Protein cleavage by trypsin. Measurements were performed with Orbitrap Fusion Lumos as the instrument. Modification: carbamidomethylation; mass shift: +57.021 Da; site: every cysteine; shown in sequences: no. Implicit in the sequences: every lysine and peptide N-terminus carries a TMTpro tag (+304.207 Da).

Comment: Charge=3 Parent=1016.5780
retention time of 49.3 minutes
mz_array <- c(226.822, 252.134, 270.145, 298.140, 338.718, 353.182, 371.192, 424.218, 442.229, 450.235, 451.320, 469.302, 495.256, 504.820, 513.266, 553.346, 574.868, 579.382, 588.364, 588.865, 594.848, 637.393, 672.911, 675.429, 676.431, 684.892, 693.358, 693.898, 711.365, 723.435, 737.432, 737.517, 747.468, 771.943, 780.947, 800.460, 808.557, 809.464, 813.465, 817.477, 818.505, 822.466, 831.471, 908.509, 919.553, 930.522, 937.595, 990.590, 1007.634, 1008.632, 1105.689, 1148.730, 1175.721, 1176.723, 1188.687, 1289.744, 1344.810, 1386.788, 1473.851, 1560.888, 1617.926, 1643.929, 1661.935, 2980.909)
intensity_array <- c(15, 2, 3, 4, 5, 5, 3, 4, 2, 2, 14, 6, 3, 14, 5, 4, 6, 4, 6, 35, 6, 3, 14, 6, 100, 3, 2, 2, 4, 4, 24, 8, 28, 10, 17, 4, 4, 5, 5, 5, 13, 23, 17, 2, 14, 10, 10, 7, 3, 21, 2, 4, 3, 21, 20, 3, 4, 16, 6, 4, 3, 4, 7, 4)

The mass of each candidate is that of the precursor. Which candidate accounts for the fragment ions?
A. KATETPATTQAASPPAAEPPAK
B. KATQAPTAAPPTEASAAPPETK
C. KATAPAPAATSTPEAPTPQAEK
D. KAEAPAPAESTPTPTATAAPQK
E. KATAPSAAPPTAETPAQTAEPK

D

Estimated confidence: very high, 99%
Ion assignments:
676.431  y3
588.865  b6 2+
747.468  y4
737.432  b9 2+
822.466  b11-H2O 2+
1176.723  b6
1008.632  b4
1188.687  y9
780.947  b10 2+
831.471  b11 2+
1386.788  y11
672.911  b8 2+
451.320  y1
919.553  y6
504.820  b4 2+
818.505  y5
771.943  b10-H2O 2+
937.595  b3
930.522  b13 2+
737.517  b1
1661.935  b11
990.590  y7
594.848  y9 2+
469.302  b3 2+
1473.851  b9
513.266  int PTATAA
338.718  y3 2+
1148.730  a6
298.140  int EAP
553.346  b5 2+
1344.810  b8
808.557  b2
1560.888  b10
579.382  y2
1643.929  b11-H2O
371.192  int TPTA
637.393  b7 2+
270.145  int PTA
1289.744  y10
684.892  y11-H2O 2+
693.898  y11 2+
252.134  int PTA-H2O
442.229  int PTATA
1105.689  b5